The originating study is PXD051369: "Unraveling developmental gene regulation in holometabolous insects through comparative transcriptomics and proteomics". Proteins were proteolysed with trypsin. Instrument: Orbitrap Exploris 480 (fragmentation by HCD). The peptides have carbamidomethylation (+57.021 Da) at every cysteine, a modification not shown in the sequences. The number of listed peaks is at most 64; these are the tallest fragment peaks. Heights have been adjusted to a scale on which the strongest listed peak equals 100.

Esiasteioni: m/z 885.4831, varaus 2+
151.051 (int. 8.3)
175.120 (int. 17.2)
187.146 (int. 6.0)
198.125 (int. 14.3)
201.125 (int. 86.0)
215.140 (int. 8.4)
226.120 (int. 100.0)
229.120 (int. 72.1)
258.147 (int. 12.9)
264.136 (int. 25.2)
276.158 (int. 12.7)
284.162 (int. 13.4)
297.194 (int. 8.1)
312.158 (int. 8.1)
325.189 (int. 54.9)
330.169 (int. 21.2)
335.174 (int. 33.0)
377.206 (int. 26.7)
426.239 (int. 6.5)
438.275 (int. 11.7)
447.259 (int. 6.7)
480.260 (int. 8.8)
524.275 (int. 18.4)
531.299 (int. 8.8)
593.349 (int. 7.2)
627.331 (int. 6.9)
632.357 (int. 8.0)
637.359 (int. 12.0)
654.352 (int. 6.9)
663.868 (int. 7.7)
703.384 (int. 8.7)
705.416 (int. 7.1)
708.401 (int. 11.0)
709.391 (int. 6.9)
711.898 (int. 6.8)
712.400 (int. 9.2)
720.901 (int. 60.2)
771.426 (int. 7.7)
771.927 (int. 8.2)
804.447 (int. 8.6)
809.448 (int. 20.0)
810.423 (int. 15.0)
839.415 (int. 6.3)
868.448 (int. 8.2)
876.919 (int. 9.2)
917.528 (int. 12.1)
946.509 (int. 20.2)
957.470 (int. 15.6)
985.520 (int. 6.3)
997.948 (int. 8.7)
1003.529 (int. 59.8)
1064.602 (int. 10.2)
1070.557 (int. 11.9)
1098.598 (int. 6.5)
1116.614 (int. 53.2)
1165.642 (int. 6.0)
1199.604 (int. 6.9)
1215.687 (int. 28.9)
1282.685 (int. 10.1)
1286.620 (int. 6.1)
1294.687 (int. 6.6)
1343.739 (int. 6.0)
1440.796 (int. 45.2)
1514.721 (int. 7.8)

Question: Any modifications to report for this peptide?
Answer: No reportable modification.

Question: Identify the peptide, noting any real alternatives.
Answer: DLTPQVLGHTALFTEK (confidence 0.99)

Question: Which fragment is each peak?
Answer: 187.146: internal LT-28, 198.125: internal PQ-28, 201.125: a2, 215.140: internal LT, 226.120: internal PQ, 229.120: b2, 258.147: y2-18, 276.158: y2, 312.158: b3-18, 325.189: internal PQV, 330.169: b3, 377.206: y3, 426.239: internal TPQV, 438.275: internal PQVL, 524.275: y4, 632.357: internal PQVLGH, 637.359: y5, 654.352: b6, 663.868: y12-17(2+), 708.401: y6, 711.898: y13-18(2+), 712.400: y13-18(2+) M+1, 720.901: y13(2+), 771.426: y14(2+), 771.927: y14(2+) M+1, 809.448: y7, 946.509: y8, 985.520: y9-18, 1003.529: y9, 1098.598: y10-18, 1116.614: y10, 1215.687: y11, 1343.739: y12, 1440.796: y13

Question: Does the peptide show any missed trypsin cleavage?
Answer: No.

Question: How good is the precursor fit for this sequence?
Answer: Calculation gives m/z 885.4753, hence an error of +8.9 ppm.

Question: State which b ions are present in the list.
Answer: b2, b3 and b6.

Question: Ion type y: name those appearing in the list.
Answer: y2, y3, y4, y5, y6, y7, y8, y9, y10, y11, y12, y13 and y14.